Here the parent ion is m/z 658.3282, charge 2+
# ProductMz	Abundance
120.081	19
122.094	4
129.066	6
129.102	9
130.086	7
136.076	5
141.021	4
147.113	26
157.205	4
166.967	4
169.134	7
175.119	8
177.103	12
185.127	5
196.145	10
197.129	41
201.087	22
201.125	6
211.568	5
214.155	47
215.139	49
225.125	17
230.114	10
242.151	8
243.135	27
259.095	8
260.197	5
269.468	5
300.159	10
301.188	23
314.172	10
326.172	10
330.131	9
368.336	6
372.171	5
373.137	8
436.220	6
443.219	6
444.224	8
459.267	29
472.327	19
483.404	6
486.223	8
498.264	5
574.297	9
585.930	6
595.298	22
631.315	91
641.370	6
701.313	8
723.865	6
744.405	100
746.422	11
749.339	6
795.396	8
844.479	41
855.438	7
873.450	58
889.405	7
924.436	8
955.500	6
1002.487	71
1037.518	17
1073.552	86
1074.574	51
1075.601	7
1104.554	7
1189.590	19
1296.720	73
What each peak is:
y1	175.119
y5	459.267
y6	574.297
y7	631.315
y8	744.405
y9	873.450
y10	1002.487
b2	243.135
b3	314.172
b4	443.219
y9-H2O	855.438
b2-H2O	225.125
a2	215.139
int. ELG	300.159
int. AEE	330.131
Putative peptide: ELAEELGDAAAAR
Estimated confidence: almost certain
Modified residues: none
Share of listed intensity explained: 39%
Cleavages seen: 8 of 12
Source protein: Pre-mRNA-processing factor 39 isoform X1 (LOC113504863, A0A7E5WSK8)
Location: 892-904
Species: Trichoplusia ni
Order not shown by the fragments: E1-L2

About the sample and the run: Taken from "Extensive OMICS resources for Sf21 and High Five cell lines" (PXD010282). Species in the dataset: Spodoptera frugiperda and Trichoplusia ni. Sample conditions: strain: High Five; material: cells; extract: tryptic peptides, high pH reversed-phase prefractionated; method: MaxQuant Andromeda peak list, HCD FTMS. Digest: trypsin. The software merged each recognised isotope cluster into one peak at charge 1.